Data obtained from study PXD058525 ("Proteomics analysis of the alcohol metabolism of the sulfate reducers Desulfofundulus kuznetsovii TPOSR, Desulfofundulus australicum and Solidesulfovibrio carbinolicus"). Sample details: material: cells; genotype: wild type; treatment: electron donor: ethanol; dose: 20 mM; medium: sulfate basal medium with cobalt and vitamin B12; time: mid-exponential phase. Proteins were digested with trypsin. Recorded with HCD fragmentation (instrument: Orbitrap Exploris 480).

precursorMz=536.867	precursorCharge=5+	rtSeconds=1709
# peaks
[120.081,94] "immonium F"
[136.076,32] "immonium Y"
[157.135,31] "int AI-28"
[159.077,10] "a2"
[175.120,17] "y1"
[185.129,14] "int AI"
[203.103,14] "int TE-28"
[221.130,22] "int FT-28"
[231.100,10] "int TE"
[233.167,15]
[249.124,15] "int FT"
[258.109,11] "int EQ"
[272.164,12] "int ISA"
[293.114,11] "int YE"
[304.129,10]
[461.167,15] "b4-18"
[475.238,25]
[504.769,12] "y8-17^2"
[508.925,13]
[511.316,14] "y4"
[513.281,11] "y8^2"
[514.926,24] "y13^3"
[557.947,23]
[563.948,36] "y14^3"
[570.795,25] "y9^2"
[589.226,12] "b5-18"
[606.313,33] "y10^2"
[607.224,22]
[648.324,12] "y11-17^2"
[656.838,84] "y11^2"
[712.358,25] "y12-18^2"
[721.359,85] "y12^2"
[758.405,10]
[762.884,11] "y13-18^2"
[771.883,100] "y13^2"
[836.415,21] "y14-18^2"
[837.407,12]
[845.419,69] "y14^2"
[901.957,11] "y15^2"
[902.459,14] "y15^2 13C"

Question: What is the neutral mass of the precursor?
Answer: The calculation (m/z − 1.00728) × 5 returns 2679.299 Da.

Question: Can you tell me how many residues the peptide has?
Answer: Residue count: 23.

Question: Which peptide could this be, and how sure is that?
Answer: EGYEQISAIFTETADQEKEHAKR (0.99)

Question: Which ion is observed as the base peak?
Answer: What appears at m/z 771.883 is y13^2, namely the last 13 residues (TETADQEKEHAKR), charge 2+.

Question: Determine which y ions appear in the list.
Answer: y1, y4, y8, y9, y10, y11, y12, y13, y14 and y15.

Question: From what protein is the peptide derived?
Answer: Rubrerythrin (C3Y92_16245, A0A4P6HN74, Solidesulfovibrio carbinolicus), residues 37 to 59.

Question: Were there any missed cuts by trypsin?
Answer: 2, C-terminal to K18 and K22.